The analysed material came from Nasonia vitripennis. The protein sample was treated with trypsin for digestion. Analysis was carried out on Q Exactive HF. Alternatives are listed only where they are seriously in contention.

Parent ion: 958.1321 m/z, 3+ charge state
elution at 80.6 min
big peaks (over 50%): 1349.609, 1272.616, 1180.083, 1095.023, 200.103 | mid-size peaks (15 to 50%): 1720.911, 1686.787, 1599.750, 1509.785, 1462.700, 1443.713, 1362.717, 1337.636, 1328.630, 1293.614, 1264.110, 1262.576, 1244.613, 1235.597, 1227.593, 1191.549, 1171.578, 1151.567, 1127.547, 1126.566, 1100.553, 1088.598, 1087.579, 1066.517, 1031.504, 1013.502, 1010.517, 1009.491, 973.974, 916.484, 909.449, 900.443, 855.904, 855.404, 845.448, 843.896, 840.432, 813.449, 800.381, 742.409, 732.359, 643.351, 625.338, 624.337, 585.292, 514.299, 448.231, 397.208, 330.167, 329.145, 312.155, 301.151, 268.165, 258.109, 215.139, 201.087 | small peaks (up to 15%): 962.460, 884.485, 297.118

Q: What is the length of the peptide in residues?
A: A total of 27 residues.

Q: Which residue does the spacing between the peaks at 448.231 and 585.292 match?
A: For a gap of 137.061, the match is histidine (H), with residue mass 137.059.

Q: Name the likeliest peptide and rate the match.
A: GAAEGQGLGNAFLSHISAC[+57.0215]DAIFHLC[+57.0215]R
Match confidence: very likely, 90%
Competing matches: none

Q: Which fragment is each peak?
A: 448.231 [y3] | 585.292 [y4] | 732.359 [y5] | 845.448 [y6] | 916.484 [y7] | 1031.504 [y8] | 1191.549 [y9] | 1262.576 [y10] | 1349.609 [y11] | 1462.700 [y12] | 1599.750 [y13] | 800.381 [y13^2] | 1686.787 [y14] | 843.896 [y14^2] | 900.443 [y15^2] | 973.974 [y16^2] | 1009.491 [y17^2] | 1066.517 [y18^2] | 1095.023 [y19^2] | 1151.567 [y20^2] | 1180.083 [y21^2] | 1272.616 [y23^2] | 200.103 [b3] | 329.145 [b4] | 855.404 [b10] | 1013.502 [y8-H2O] | 1235.597 [y22-NH3^2] | 1264.110 [y23-NH3^2] | 1328.630 [y24-NH3^2] | 301.151 [a4] | 201.087 [AE internal] | 258.109 [AEG internal]

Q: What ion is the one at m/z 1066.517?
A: The annotation at m/z 1066.517 is y18^2, which stands for the last 18 residues (NAFLSHISACDAIFHLCR), charge 2+.

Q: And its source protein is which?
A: Obg-like ATPase 1 (A0A7M7LS78), residues 98 to 124.